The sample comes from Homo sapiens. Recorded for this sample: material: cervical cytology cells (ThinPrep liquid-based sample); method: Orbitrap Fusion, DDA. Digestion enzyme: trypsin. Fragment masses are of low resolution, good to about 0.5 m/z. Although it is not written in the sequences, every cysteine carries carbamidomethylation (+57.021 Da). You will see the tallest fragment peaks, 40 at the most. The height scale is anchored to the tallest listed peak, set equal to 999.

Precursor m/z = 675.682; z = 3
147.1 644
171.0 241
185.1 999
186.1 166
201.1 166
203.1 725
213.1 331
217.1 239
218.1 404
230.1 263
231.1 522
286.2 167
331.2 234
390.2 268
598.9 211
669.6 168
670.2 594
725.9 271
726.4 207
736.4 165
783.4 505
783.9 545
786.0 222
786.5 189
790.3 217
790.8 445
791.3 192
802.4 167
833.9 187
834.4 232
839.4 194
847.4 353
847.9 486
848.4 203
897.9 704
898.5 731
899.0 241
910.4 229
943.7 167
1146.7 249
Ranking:
- SE(+14.02)TKDLLFRDDTVCLAK, 0.85
Modifications: methylation on E2
Cleavages seen: 7 of 16
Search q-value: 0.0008
Protein's organism: Homo sapiens
Order taken from the database: S1-E2, L6-C14
Fragment matches:
| m/z | ion |
|---|---|
| 147.1 | y1 |
| 201.1 | y2-NH3 |
| 203.1 | a2 |
| 213.1 | b2-H2O |
| 218.1 | y2 |
| 231.1 | b2 |
| 331.2 | y3 |
| 725.9 | y12++ |
| 783.4 | y13++ |
| 847.4 | y14++ |
| 898.5 | y15++ |